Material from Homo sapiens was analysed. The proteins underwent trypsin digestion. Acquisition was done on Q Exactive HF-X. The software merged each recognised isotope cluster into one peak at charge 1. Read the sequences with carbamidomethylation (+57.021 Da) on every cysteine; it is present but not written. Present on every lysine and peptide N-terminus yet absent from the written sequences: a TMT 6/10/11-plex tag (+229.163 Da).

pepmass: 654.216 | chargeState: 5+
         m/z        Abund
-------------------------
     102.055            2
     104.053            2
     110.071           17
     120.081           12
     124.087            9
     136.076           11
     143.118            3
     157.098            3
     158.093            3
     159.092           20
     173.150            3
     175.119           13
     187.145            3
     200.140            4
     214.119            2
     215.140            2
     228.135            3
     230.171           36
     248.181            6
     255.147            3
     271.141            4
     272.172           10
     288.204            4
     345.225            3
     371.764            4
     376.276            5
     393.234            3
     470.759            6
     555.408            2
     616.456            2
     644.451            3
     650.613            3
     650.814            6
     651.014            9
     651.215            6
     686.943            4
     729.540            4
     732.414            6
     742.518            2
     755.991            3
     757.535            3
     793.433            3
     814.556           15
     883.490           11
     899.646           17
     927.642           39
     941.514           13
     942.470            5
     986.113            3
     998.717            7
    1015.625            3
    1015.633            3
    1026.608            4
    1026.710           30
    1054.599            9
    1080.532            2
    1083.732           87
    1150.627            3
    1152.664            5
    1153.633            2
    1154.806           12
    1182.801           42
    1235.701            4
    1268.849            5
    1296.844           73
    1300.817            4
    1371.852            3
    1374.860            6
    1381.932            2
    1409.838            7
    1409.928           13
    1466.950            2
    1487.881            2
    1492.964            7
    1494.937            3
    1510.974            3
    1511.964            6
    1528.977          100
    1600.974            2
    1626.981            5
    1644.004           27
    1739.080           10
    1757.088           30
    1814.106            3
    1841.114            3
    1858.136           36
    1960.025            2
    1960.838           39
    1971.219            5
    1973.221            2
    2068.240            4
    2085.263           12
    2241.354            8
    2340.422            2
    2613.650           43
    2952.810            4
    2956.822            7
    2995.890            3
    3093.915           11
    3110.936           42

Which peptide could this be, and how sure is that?
GKLGLVGVNLTLDGVKSWLKPR (0.99)

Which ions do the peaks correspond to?
157.10,int VG
158.09,y1-NH3
159.09,immonium W
175.12,y1
187.15,int LT-CO
200.14,int NL-CO
214.12,int VN
215.14,int LT
228.14,int NL
230.17,whole tag
255.15,y2-NH3
271.14,int GVN
272.17,y2
371.76,y4 2+
616.46,a2
644.45,b2
650.61,parent-H2O 5+
650.81,parent-NH3 5+
651.01,parent-NH3 5+ M+1
651.22,parent-NH3 5+ M+2
686.94,y7 2+
729.54,a3
742.52,y4
755.99,b11 2+
757.54,b3
814.56,b4
899.65,a5
927.64,b5
986.11,y13 2+
998.72,a6
1015.63,y6
1026.71,b6
1083.73,b7
1154.81,a8
1182.80,b8
1268.85,a9
1296.84,b9
1381.93,a10
1409.93,b10
1492.96,b11-H2O
1510.97,b11
1528.98,y9
1626.98,y10-NH3
1644.00,y10
1739.08,b13
1757.09,y11
1841.11,y12-NH3
1858.14,y12
1971.22,y13
2068.24,y14-NH3
2085.26,y14
2241.35,y16
2340.42,y17
2995.89,b20

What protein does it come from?
ATP-citrate synthase (ACLY, P53396), residues 67 to 88.

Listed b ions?
b2, b3, b4, b5, b6, b7, b8, b9, b10, b11, b13 and b20.

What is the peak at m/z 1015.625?
m/z 1015.625 = y6; the last 6 residues (SWLKPR), charge 1+.

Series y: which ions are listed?
y1, y2, y4, y6, y7, y9, y10, y11, y12, y13, y14, y16 and y17.